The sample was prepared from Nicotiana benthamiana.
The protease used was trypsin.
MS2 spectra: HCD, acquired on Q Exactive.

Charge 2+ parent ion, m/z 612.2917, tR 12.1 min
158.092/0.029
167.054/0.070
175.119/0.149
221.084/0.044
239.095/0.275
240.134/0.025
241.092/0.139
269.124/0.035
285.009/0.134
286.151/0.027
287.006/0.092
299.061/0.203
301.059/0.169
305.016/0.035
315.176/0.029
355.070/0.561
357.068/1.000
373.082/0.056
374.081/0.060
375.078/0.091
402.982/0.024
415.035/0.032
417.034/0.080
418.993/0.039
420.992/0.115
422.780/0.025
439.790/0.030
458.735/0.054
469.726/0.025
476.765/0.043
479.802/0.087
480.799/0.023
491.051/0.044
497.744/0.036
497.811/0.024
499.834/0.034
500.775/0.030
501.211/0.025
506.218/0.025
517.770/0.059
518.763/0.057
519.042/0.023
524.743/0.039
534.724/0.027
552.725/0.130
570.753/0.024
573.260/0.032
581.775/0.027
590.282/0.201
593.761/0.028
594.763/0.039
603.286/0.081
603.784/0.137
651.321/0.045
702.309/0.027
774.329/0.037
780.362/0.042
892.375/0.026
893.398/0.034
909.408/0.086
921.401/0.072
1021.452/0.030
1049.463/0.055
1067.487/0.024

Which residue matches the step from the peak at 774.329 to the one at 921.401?
Gap: 147.072 | Match: phenylalanine (F) | Residue mass: 147.068

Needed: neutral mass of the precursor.
The expression (m/z − 1.00728) × 2 evaluates to 1222.569 Da.

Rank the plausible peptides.
TGREENSFQR
Posterior probability: 0.99
Could also be: nothing close

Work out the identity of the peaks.
158.092 → y1-NH3
175.119 → y1
286.151 → y2-NH3
315.176 → b3
524.743 → y8-NH3(2+)
573.260 → b5
603.286 → prec-H2O(2+)
603.784 → prec-NH3(2+)
651.321 → y5
774.329 → b7
780.362 → y6
892.375 → y7-NH3
909.408 → y7
921.401 → b8
1049.463 → b9

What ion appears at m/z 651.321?
It is y5 at m/z 651.321: the last 5 residues (NSFQR), charge 1+.